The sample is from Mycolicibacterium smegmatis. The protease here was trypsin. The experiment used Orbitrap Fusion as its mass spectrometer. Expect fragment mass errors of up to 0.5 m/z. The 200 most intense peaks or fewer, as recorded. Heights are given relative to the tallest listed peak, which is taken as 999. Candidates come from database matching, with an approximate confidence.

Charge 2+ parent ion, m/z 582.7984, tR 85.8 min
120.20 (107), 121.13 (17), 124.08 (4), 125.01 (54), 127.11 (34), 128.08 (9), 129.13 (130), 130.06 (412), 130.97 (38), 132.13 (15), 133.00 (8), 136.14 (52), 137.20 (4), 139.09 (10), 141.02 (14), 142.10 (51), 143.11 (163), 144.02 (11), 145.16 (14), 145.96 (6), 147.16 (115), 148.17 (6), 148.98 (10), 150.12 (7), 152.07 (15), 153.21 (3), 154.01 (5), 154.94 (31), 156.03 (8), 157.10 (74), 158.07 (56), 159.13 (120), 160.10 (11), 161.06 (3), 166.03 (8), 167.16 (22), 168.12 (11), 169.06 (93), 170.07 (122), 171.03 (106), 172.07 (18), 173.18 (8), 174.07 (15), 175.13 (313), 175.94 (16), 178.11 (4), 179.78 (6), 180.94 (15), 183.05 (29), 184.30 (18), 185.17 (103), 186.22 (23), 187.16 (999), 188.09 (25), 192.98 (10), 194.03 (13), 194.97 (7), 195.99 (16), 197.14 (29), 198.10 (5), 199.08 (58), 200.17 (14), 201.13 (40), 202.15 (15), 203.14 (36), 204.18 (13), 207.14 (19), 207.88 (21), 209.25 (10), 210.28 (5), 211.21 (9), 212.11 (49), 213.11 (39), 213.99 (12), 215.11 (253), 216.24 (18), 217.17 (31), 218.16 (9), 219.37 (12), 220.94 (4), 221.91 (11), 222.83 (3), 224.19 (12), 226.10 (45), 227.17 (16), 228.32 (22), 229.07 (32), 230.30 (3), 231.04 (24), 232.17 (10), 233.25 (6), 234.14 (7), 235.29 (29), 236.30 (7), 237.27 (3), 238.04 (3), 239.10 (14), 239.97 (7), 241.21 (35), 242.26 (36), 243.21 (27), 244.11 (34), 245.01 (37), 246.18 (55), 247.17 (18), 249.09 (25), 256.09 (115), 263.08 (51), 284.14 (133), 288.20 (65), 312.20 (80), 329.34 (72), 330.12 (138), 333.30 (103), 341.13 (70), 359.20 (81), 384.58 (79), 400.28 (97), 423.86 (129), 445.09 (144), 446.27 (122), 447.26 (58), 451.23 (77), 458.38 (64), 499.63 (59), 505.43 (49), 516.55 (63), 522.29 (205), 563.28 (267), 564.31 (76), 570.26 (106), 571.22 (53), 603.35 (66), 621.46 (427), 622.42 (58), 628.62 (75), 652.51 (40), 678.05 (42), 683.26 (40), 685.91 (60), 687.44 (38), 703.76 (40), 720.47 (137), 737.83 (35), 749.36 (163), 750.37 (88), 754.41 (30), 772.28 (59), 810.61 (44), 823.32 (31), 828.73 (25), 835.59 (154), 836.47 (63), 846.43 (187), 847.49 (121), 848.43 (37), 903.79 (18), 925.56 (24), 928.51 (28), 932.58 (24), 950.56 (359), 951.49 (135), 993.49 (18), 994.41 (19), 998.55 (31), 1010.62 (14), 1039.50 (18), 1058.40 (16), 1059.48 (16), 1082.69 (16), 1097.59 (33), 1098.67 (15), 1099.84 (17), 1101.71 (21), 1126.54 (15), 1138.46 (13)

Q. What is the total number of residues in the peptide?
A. 10 residues in total.

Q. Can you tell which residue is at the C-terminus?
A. It is arginine (R).

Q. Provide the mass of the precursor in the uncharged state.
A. 1163.582 Da, i.e. (m/z − 1.00728) × 2.

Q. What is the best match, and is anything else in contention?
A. DVDDVVAYLR
Estimated confidence: confident, 99%

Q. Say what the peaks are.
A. y1 (175.13); y2 (288.20); y3 (451.23); y4 (522.29); y5 (621.46); y6 (720.47); y7 (835.59); y8 (950.56); b2 (215.11); b3 (330.12); b4 (445.09); y1-H2O (157.10); y5-H2O (603.35); y8-H2O (932.58); b2-H2O (197.14); b3-H2O (312.20); a2 (187.16); Y immonium (136.14); y5 isotope (622.42); y7 isotope (836.47); y8 isotope (951.49)